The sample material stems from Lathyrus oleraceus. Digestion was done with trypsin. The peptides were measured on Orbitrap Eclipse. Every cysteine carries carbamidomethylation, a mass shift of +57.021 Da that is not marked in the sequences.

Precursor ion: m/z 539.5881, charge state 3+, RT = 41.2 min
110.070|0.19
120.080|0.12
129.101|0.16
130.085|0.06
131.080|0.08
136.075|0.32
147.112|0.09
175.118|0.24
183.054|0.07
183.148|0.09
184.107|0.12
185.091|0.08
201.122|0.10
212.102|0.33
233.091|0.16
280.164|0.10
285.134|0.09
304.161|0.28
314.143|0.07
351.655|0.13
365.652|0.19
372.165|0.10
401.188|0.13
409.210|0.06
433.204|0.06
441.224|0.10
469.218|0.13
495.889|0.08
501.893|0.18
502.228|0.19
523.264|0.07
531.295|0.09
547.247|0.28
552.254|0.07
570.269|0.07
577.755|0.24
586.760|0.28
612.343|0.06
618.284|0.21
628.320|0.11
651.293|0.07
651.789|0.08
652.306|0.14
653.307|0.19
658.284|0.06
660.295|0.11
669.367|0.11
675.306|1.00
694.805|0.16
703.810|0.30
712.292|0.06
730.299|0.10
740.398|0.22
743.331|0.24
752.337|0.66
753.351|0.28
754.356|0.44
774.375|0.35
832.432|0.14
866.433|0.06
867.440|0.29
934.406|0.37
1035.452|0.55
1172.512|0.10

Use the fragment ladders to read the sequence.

Precursor (3+) at m/z 539.5881: neutral mass 1615.742 Da.

The y ions, taken from the C-terminus, build up from water plus a proton (19.018):
y1 175.118: +156.100 = R
y2 304.161: +129.043 = E
y3 433.204: +129.043 = E
y4 547.247: +114.043 = N
y5 618.284: +71.037 = A
y6 675.306: +57.022 = G
y7 774.375: +99.069 = V
y8 934.406: +160.031 = C(+57.02)
y9 1035.452: +101.046 = T
y10 1172.512: +137.060 = H
Delta mass, final y ion to intact peptide (MH+): 444.24 = a gap (residues unknown)

These steps get as far as <444.24>HTCVGANEER, leaving the gaps open.

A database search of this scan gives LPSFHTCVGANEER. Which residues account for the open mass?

444.24 Da is LPSF, whose residues add up to 444.237.
Calculated mass 1615.741 Da; observed 1615.742 Da.

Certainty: secure
Peaks accounted for:
y1 175.12
y2 304.16
y3 433.20
y4 547.25
y5 618.28
y6 675.31
y7 774.38
y8 934.41
y9 1035.45
y10 1172.51
y10²⁺ 586.76
y11²⁺ 660.30
y12²⁺ 703.81
y13²⁺ 752.34
y13³⁺ 501.89
y6-NH3 658.28
y10-H2O²⁺ 577.76
y11-H2O²⁺ 651.29
y12-H2O²⁺ 694.81
y13-H2O²⁺ 743.33
b3-H2O 280.16
a2 183.15
int. PS 185.09
int. FH 285.13
int. SFH 372.17
int. PSFH 469.22
int. PSFHT 570.27
int. PSFHTC 730.30
imm H 110.07
imm F 120.08
y13³⁺ iso1 502.23
y11-H2O²⁺ iso1 651.79